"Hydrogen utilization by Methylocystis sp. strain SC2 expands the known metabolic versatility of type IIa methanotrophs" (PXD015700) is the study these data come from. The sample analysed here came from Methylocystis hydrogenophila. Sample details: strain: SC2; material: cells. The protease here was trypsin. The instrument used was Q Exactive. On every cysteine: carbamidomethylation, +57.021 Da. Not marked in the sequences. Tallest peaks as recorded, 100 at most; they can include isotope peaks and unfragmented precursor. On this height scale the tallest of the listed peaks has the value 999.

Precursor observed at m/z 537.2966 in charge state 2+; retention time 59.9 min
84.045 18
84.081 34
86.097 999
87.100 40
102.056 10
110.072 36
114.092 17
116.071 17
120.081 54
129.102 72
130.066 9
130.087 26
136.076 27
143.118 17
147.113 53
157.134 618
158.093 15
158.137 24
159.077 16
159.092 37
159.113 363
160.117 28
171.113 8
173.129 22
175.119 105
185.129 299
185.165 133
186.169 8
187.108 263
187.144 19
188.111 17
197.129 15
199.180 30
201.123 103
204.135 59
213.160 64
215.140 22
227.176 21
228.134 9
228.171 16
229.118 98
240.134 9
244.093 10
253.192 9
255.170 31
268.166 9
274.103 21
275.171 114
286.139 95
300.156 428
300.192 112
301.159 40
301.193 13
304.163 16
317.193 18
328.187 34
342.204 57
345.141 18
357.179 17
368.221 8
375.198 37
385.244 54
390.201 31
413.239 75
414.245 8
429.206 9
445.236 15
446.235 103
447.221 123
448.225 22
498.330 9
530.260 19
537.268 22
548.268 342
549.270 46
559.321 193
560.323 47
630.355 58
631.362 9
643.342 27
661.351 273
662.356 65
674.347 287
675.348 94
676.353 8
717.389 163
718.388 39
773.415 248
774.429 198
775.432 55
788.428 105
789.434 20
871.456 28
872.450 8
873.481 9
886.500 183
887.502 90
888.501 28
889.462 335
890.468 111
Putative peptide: ALDLLTGDAGK, probability 99%
Chemical formula: C46H80N12O17; Mass error: +2.1 ppm; Matched intensity: 63%; Bonds covered: 9 of 10; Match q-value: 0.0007
Interpreted peaks:
mz,ion
86.10,L/I immonium
157.13,a2
300.16,b3
548.27,y6
889.46,y9
185.13,b2
661.35,y7
187.11,y2-NH3
774.43,y8
447.22,y5
275.17,y3
890.47,y9 isotope
201.12,internal LD-CO
229.12,internal LD
413.24,b4
129.10,y1-H2O
662.36,y7 isotope
204.14,y2
342.20,internal LDL
775.43,y8 isotope
385.24,a4
147.11,y1
549.27,y6 isotope
87.10,L/I immonium isotope
301.16,b3 isotope
84.08,K-NH3 immonium
390.20,y4
199.18,internal LL-CO
871.46,y9-H2O
643.34,y7-H2O
130.09,y1-NH3
158.14,a2 isotope
448.23,y5 isotope
215.14,internal LT
227.18,internal LL
274.10,internal TGD
530.26,y6-H2O
187.14,internal LT-CO
345.14,internal TGDA
188.11,y2-NH3 isotope
159.08,internal TG
197.13,internal LT-H2O
445.24,y9++
244.09,internal GDA
429.21,y5-H2O
414.25,b4 isotope